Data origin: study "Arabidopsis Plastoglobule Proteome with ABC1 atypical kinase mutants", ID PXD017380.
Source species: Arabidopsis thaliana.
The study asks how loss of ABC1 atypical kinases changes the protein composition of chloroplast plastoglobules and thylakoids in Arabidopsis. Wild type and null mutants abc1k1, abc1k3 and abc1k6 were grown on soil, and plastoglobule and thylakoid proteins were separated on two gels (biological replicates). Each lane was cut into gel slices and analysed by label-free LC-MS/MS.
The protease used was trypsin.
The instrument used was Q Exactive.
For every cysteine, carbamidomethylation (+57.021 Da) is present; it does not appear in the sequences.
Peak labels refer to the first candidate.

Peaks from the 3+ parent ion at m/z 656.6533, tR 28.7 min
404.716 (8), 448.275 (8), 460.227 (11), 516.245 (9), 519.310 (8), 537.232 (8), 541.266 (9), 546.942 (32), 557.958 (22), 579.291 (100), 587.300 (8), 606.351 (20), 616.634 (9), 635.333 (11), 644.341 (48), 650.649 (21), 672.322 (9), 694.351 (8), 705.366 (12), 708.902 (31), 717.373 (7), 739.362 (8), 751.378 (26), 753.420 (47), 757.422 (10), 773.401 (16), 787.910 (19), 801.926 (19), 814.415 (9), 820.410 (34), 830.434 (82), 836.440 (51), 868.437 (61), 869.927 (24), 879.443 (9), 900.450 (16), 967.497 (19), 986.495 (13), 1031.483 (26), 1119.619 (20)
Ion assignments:
448.275  y4
519.310  y5
606.351  y6
753.420  y7
900.450  y8
1031.483  y9
516.245  y9^2+
751.378  y13^2+
546.942  y14^3+
868.437  y15^2+
579.291  y15^3+
967.497  y9-CH4SO
460.227  b8-H2O^2+
650.649  parent-H2O^3+
705.366  internal PHDKQV
Leading candidate: MTPHDKQVMM[+15.9949]FSATLSK
Reliability: 0.95
Competing matches: nothing close
PTMs: oxidation on M10 | Molecular formula: C84H138N22O26S3 | Calculated mass: 1966.9315 Da | Explained intensity: 46% | Backbone bonds with an ion: 9 of 16 | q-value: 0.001 | Neutral mass: 1966.938 Da | Order taken from the database: M1-T2, D5-V8, T14-K17